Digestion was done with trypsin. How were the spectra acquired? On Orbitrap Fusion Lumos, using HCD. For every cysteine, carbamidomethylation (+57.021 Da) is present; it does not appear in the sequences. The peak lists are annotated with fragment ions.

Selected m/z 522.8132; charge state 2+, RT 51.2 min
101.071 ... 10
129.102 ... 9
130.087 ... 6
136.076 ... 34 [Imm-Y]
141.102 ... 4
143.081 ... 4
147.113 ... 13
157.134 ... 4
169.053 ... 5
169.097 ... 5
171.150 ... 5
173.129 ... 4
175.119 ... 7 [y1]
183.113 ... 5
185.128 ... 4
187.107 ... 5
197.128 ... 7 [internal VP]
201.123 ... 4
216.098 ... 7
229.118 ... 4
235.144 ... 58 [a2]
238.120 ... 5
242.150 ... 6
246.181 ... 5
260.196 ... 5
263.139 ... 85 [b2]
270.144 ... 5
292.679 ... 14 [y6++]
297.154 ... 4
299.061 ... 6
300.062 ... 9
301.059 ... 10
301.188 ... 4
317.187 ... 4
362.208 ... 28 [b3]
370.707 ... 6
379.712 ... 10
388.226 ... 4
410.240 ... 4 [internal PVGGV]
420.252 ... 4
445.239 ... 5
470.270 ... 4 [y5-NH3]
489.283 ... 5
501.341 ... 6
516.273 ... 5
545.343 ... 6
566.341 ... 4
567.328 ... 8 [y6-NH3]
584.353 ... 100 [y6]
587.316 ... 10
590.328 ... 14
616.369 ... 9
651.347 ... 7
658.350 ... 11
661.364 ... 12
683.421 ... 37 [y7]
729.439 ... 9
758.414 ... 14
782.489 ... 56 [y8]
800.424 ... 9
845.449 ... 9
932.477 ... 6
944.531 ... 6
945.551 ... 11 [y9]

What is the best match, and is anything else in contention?
VYVVPVGGVR 99%

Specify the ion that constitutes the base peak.
m/z 584.353: y6, the last 6 residues (PVGGVR), charge 1+.